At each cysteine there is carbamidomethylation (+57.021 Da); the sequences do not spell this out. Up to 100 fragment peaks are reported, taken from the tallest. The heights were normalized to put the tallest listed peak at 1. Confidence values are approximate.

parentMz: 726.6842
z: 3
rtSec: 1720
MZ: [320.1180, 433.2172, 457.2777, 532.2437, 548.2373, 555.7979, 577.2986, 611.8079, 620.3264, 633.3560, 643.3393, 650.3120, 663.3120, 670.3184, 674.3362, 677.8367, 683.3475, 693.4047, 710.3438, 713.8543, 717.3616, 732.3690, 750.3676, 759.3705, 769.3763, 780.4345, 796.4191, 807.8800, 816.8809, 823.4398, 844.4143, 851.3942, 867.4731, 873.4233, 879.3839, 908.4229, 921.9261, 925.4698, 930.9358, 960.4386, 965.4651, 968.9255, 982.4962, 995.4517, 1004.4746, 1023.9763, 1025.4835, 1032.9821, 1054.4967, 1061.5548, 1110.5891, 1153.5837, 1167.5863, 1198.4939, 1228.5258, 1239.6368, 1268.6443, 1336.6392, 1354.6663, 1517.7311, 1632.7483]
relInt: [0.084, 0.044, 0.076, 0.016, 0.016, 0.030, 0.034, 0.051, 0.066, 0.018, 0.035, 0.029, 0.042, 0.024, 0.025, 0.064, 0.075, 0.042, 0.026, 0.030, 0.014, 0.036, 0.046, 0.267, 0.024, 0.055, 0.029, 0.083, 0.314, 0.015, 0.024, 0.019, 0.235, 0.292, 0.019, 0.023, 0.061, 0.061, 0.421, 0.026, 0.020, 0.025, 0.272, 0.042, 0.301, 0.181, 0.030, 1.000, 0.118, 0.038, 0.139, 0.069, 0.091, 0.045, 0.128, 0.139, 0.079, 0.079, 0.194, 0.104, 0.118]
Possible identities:
#1 IGFDLDYDEKDSSYNRIK (99%)
Modifications: none
Formula: C96H144N24O34
Monoisotopic mass: 2177.0277 Da
Precursor mass error: +1.4 ppm
Matched intensity: 76%
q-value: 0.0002
Observed mass: 2177.031 Da
Residues the ladder does not order: Y14-K18
Annotation:
555.7979,y9++
611.8079,y10-NH3++
620.3264,y10++
677.8367,y11++
693.4047,y5
750.3676,y12-H2O++
759.3705,y12++
780.4345,y6
807.8800,y13-H2O++
816.8809,y13++
867.4731,y7
873.4233,y14++
921.9261,y15-H2O++
930.9358,y15++
965.4651,y8-NH3
982.4962,y8
995.4517,y16-H2O++
1004.4746,y16++
1023.9763,y17-H2O++
1032.9821,y17++
1110.5891,y9
1239.6368,y10
1336.6392,y11-H2O
1354.6663,y11
1517.7311,y12
1632.7483,y13

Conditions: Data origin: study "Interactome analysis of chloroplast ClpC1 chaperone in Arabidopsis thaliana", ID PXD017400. Source species: Arabidopsis thaliana. Sample conditions: material: rosette leaf, StrepTactin affinity eluate. Digestion protease: trypsin. Measured on Q Exactive.